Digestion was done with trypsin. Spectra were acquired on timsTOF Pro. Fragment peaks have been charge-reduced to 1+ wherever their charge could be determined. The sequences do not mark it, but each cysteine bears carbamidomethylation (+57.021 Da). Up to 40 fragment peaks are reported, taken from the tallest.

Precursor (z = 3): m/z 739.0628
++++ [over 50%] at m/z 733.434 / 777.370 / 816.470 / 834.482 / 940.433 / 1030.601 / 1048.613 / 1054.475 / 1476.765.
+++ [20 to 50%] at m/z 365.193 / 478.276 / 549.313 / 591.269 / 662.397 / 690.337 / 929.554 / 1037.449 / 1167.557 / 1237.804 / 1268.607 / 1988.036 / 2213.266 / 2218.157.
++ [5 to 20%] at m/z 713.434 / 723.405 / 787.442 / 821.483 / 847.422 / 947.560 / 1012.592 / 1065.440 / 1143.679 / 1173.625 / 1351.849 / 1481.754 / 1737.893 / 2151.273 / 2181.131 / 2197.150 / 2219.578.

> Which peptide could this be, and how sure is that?
NIHIALATLTLNYSVCFHK 99%

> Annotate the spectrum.
365.193 -> b3 | 478.276 -> b4 | 549.313 -> b5 | 591.269 -> y4 | 662.397 -> b6 | 690.337 -> y5 | 733.434 -> b7 | 777.370 -> y6 | 816.470 -> b8-H2O | 834.482 -> b8 | 929.554 -> b9-H2O | 940.433 -> y7 | 947.560 -> b9 | 1030.601 -> b10-H2O | 1037.449 -> y8-NH3 | 1048.613 -> b10 | 1054.475 -> y8 | 1143.679 -> b11-H2O | 1167.557 -> y9 | 1268.607 -> y10 | 1737.893 -> y15 | 1988.036 -> y17

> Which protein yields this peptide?
Phospholipase A-2-activating protein (Plaa, P27612), residues 696 to 714.